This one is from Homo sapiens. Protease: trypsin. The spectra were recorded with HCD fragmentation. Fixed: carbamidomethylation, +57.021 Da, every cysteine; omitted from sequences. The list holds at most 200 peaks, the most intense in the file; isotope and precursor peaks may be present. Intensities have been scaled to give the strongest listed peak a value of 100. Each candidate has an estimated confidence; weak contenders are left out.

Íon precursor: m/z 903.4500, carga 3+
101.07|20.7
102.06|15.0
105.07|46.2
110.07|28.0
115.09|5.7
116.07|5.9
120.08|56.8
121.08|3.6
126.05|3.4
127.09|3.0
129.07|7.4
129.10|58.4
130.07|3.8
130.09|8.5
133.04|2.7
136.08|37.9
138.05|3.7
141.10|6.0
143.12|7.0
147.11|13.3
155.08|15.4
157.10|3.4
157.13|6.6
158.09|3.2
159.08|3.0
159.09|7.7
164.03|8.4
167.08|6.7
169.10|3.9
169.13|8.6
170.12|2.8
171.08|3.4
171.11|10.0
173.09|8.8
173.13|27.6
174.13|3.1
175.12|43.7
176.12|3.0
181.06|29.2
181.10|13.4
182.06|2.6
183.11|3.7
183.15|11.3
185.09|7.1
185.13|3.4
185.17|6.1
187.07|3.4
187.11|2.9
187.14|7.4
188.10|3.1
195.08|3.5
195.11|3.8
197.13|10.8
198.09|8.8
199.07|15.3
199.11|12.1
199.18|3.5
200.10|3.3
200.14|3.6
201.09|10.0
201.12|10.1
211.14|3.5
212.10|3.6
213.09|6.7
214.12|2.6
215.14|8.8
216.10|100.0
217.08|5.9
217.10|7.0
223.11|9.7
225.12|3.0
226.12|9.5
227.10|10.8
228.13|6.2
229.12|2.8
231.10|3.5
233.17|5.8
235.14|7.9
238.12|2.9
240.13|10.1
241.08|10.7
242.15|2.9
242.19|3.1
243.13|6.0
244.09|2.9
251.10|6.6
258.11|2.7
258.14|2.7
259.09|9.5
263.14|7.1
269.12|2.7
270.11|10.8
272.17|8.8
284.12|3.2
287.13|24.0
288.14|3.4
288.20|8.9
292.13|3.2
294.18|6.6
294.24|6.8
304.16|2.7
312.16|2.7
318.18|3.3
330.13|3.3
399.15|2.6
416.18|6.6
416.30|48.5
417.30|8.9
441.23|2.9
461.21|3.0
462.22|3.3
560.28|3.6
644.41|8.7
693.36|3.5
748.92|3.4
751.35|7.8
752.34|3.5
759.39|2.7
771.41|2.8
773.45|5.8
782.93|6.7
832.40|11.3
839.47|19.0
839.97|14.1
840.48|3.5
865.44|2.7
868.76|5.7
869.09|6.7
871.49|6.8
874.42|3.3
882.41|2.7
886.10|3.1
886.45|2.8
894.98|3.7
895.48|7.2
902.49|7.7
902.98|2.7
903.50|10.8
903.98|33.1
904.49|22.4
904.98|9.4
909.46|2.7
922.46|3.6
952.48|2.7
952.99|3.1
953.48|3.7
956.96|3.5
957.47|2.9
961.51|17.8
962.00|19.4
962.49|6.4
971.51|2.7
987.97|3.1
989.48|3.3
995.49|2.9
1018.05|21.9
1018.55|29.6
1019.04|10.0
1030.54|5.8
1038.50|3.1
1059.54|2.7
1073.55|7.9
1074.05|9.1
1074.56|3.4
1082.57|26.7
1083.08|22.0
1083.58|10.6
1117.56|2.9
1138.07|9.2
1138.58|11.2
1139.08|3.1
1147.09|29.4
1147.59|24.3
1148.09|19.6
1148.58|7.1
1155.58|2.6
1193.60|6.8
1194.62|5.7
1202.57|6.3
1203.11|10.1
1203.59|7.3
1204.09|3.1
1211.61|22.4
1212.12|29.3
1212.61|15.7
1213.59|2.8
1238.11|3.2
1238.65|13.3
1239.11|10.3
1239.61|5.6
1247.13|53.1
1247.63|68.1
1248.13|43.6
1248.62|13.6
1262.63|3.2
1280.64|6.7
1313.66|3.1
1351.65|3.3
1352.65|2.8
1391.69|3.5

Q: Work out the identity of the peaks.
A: 175.12 [y1+ +R] | 288.20 [y2+ +L] | 416.30 [y3+ +K] | 644.41 [y5+ +LD] | 773.45 [y6+ +E] | 1030.54 [y8+ +QE] | 1193.60 [y9+ +Y] | 1280.64 [y10+ +S] | 782.93 [y12++ +RK] | 839.47 [y13++ +I] | 961.51 [y15++ +DE] | 1018.05 [y16++ +I] | 1082.57 [y17++ +E] | 1147.09 [y18++ +E] | 1211.61 [y19++ +E] | 1247.13 [y20++ +A] | 216.10 [b2+ +SQ] | 287.13 [b3+ +A] | 416.18 [b4+ +E] | 158.09 [y1-NH3+] | 200.14 [y3-NH3++] | 1262.63 [y10-H2O+] | 1391.69 [y11-NH3+] | 894.98 [y14-H2O++] | 895.48 [y14-NH3++] | 952.48 [y15-H2O++] | 1073.55 [y17-H2O++] | 1138.07 [y18-H2O++] | 1203.11 [y19-NH3++] | 1238.11 [y20-H2O++] | 198.09 [b2-H2O+] | 199.07 [b2-NH3+] | 269.12 [b3-H2O+] | 270.11 [b3-NH3+] | 399.15 [b4-NH3+] | 1202.57 [b20-NH3++] | 188.10 [a2+] | 173.09 [internal AE-CO] | 200.10 [internal QA] | 201.09 [internal AE] | 201.12 [internal ID-CO] | 215.14 [internal EI-CO] | 223.11 [internal SY-CO] | 225.12 [internal EI-H2O] | 229.12 [internal ID] | 231.10 [internal EE-CO] | 241.08 [internal EE-H2O] | 242.19 [internal KL] | 243.13 [internal EI] | 251.10 [internal SY] | 258.11 [internal QE] | 259.09 [internal EE] | 292.13 [internal YQ] | 330.13 [internal AEE] | 101.07 [Q immonium] | 102.06 [E immonium] | 136.08 [Y immonium] | 176.12 [y1+ 13C] | 217.10 [b2+ 13C] | 288.14 [b3+ 13C] | 417.30 [y3+ 13C] | 839.97 [y13++ 13C] | 840.48 [y13++ 13C2] | 952.99 [y15-H2O++ 13C] | 962.00 [y15++ 13C] | 1018.55 [y16++ 13C] | 1074.05 [y17-H2O++ 13C] | 1083.08 [y17++ 13C] | 1083.58 [y17++ 13C2] | 1138.58 [y18-H2O++ 13C] | 1139.08 [y18-H2O++ 13C2] | 1147.59 [y18++ 13C] | 1148.09 [y18++ 13C2] | 1212.12 [y19++ 13C] | 1212.61 [y19++ 13C2] | 1247.63 [y20++ 13C] | 1248.13 [y20++ 13C2]

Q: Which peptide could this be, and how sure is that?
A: SQAEEEIDEIRKSYQEELDKLR
Reliability: 0.99

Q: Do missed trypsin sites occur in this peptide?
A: 3 skipped, after R11, K12 and K20.